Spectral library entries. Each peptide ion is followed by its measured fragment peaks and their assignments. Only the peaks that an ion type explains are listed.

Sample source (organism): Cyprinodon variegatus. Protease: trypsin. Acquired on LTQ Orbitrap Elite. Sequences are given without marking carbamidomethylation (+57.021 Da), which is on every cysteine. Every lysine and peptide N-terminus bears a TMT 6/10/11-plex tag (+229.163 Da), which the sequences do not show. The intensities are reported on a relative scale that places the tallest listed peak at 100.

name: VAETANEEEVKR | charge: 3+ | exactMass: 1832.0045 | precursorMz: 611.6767
|ProductMz|Abund|annotation|
|:-:|:-:|:-:|
|102.055|15|imm E|
|112.087|4|imm R-NH3|
|158.093|4|y1-NH3|
|230.171|100|intact tag|
|301.244|22|a1|
|329.239|23|b1|
|400.276|16|b2|
|501.323|7|a3|
|515.351|11|y2-NH3|
|529.319|26|b3|
|602.371|4|a4|
|614.420|9|y3-NH3|
|630.367|25|b4|
|631.446|15|y3|
|701.404|22|b5|
|717.377|5|y10^2|
|743.462|7|y4-NH3|
|760.486|13|y4|
|787.448|4|a6|
|815.445|17|b6|
|872.503|5|y5-NH3|
|889.526|4|y5|
|916.490|5|a7|
|944.490|3|b7|
|1132.624|8|y7|
|1202.561|6|b9|
|1203.642|17|y8|
|1304.694|30|y9|
|1504.785|38|y11|
|1833.012|77|p|
//
Confidence: 0.99

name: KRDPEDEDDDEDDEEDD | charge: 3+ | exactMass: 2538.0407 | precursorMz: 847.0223
|ProductMz|Abund|annotation|
|:-:|:-:|:-:|
|102.053|16|imm E|
|134.045|11|y1|
|213.087|1|int. DP|
|217.082|6|int. ED-CO|
|227.066|6|int. ED-H2O|
|230.170|5|intact tag|
|231.061|10|y2-H2O|
|241.082|3|int. EE-H2O|
|245.077|8|int. ED|
|249.072|11|y2|
|259.092|2|int. EE|
|342.129|1|int. DPE|
|360.105|4|y3-H2O|
|372.268|2|b2^2|
|534.315|2|b5-NH3^2|
|542.828|5|b5^2|
|586.196|2|int. PEDED|
|587.423|2|b1|
|771.374|2|b9-NH3^2|
|828.893|3|b10-NH3^2|
|841.526|14|b3-NH3|
|858.554|37|b3|
|950.927|1|b12-NH3^2|
|959.435|1|b12^2|
|1016.950|3|b13^2|
|1081.472|1|b14^2|
|1182.653|10|b6-NH3|
|1199.677|55|b6|
|1328.719|7|b7|
|1425.723|4|b8-H2O|
|1443.745|38|b8|
|1558.773|51|b9|
|1655.775|8|b10-H2O|
|1673.800|100|b10|
|1774.835|7|a11|
|1802.847|7|b11|
|1917.863|40|b12|
|2032.892|33|b13|
//
Confidence: 0.99

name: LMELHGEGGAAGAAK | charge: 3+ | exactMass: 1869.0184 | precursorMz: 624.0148
|ProductMz|Abund|annotation|
|:-:|:-:|:-:|
|102.055|2|imm E|
|110.071|82|imm H|
|167.093|3|int. HG-CO|
|187.072|2|int. GE|
|195.088|8|int. HG|
|200.103|3|int. GAA|
|230.170|39|intact tag|
|244.093|2|int. GEG|
|251.150|2|int. LH|
|261.091|1|int. ME|
|301.115|1|int. GEGG|
|306.120|2|int. HGE-H2O|
|308.172|1|int. LHG|
|315.259|6|a1|
|324.131|3|int. HGE|
|343.254|15|b1|
|376.276|21|y1|
|381.153|1|int. HGEG|
|446.751|1|b6-H2O^2|
|447.313|20|y2|
|474.295|20|b2|
|518.350|9|y3|
|575.376|23|y4|
|603.337|100|b3|
|646.408|22|y5|
|648.333|2|b11^2|
|688.427|18|a4|
|716.422|77|b4|
|774.470|6|y7|
|825.486|16|a5|
|831.489|13|y8|
|853.480|34|b5|
|910.501|26|b6|
|960.525|3|y9|
|1011.548|15|a7|
|1017.552|11|y10|
|1039.545|13|b7|
|1096.565|13|b8|
|1125.600|6|a9|
|1135.581|3|b9-H2O|
|1153.587|24|b9|
|1196.625|4|a10|
|1224.626|5|b10|
//
Confidence: 0.99

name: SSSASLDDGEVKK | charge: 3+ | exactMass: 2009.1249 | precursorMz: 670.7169
|ProductMz|Abund|annotation|
|:-:|:-:|:-:|
|230.170|100|intact tag|
|289.208|8|a1|
|317.202|15|b1|
|376.240|5|a2|
|376.276|24|y1|
|404.235|10|b2|
|463.272|8|a3|
|491.266|17|b3|
|534.309|7|a4|
|562.304|22|b4|
|621.338|5|a5|
|624.865|4|y7^2|
|631.326|5|b5-H2O|
|649.334|25|b5|
|724.918|5|y9^2|
|733.533|9|y2|
|734.421|4|a6|
|762.417|7|b6|
|832.605|16|y3|
|877.445|16|b7|
|992.473|23|b8|
|1018.663|50|y5|
|1133.687|15|y6|
|1178.531|12|b10|
|1248.712|10|y7|
|1277.591|8|b11|
|1448.825|4|y9|
//
Confidence: 0.99

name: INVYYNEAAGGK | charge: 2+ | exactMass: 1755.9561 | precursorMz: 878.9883
|ProductMz|Abund|annotation|
|:-:|:-:|:-:|
|136.076|8|imm Y|
|230.170|100|intact tag|
|315.130|2|int. NEA|
|315.259|25|a1|
|343.254|24|b1|
|376.276|9|y1|
|377.182|3|int. NVY|
|407.157|3|int. YNE|
|429.302|6|a2|
|433.297|8|y2|
|441.178|2|int. YYN|
|457.297|53|b2|
|490.318|19|y3|
|528.371|26|a3|
|556.366|25|b3|
|561.356|15|y4|
|632.393|15|y5|
|691.435|8|a4|
|719.429|21|b4|
|743.423|3|y6-H2O|
|761.435|8|y6|
|854.494|4|a5|
|858.450|2|y7-NH3|
|875.477|10|y7|
|882.490|8|b5|
|968.538|2|a6|
|996.537|7|b6|
|1038.540|8|y8|
|1097.583|4|a7|
|1125.575|6|b7|
|1196.617|2|b8|
|1201.600|5|y9|
|1267.646|1|b9|
|1300.663|1|y10|
|1756.968|5|p|
//
Confidence: 0.99